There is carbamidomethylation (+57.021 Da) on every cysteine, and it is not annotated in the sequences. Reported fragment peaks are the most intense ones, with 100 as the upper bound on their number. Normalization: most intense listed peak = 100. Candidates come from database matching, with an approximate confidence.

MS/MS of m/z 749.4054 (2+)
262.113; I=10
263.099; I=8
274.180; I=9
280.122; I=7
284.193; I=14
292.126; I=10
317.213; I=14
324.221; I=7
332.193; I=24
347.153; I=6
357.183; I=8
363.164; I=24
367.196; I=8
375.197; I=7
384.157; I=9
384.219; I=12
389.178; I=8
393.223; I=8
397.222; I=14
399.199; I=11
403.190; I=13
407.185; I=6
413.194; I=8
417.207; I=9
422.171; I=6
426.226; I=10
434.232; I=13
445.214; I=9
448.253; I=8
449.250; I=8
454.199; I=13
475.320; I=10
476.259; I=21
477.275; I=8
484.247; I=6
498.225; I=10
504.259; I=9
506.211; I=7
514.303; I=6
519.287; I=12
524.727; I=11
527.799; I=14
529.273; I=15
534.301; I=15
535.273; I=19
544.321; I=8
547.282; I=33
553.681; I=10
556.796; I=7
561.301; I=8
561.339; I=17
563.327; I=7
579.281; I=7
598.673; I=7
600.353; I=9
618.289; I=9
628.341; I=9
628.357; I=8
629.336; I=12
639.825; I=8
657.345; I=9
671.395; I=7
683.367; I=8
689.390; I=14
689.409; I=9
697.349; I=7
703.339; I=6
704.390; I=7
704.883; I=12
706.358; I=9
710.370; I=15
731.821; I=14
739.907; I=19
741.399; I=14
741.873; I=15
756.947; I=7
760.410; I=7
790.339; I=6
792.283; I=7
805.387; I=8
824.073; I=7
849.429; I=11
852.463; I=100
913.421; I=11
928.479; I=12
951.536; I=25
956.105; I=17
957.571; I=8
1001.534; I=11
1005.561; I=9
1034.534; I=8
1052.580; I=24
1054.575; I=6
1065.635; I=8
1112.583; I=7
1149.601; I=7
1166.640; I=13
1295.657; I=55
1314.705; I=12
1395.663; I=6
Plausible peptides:
- AIFNTVYQLMAVK, 0.99
Molecular formula: C70H112N16O18S
Calculated monoisotopic mass: 1496.8061 Da
Bonds covered: 9 of 12
Identified fragments: y3 = 317.21, b3 = 332.19, int FNT = 363.16, int IFN = 375.20, y4 = 448.25, y8(2+) = 476.26, a5 = 519.29, b5-H2O = 529.27, y5-NH3 = 544.32, b5 = 547.28, y5 = 561.34, b6-H2O = 628.34, b6-NH3 = 629.34, y11(2+) = 657.35, y6 = 689.41, y12-H2O(2+) = 704.88, y7 = 852.46, y8 = 951.54, y9 = 1052.58, y10-NH3 = 1149.60, y10 = 1166.64, y11-H2O = 1295.66

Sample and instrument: Digest: trypsin.